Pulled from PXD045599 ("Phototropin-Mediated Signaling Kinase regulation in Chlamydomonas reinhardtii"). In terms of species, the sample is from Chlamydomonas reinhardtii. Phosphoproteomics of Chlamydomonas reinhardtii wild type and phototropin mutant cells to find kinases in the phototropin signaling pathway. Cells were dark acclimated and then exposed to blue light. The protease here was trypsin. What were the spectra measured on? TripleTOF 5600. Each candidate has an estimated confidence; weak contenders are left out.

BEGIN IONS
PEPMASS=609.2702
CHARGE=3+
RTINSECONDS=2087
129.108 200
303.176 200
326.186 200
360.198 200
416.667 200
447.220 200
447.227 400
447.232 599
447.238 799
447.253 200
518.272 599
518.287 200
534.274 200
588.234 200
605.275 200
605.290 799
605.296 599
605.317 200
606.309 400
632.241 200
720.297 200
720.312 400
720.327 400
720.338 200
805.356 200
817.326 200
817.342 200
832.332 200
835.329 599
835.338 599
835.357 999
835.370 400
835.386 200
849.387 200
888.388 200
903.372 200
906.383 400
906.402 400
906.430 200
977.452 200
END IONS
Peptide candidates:
* QKS[Phospho]PGAEAAADDSASGQR (prob. 0.99)
Elemental formula: C68H113N24O33P; Calculated mass: 1824.7639 Da; Precursor error: +13.6 ppm; Matched intensity: 45%; Bond coverage: 8 of 17; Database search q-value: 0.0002; Protein match: peptidylprolyl isomerase (CHLRE_01g037400v5, A0A2K3E769); Neutral mass: 1824.789 Da; Residues whose order the peaks leave open: Q1-A9, Q17-R18
Labelled peaks: 303.176 -> y2, 326.186 -> b3-H3PO4, 360.198 -> y3, 416.667 -> b8-NH3^2, 447.227 -> b10-H3PO4^2, 447.232 -> y4, 518.272 -> y5, 605.296 -> y6, 632.241 -> b6-NH3, 720.327 -> y7, 817.326 -> b17-H2O^2, 817.342 -> y8-H2O, 832.332 -> b8-NH3, 835.357 -> y8, 888.388 -> y9-H2O, 903.372 -> b9-NH3, 906.383 -> y9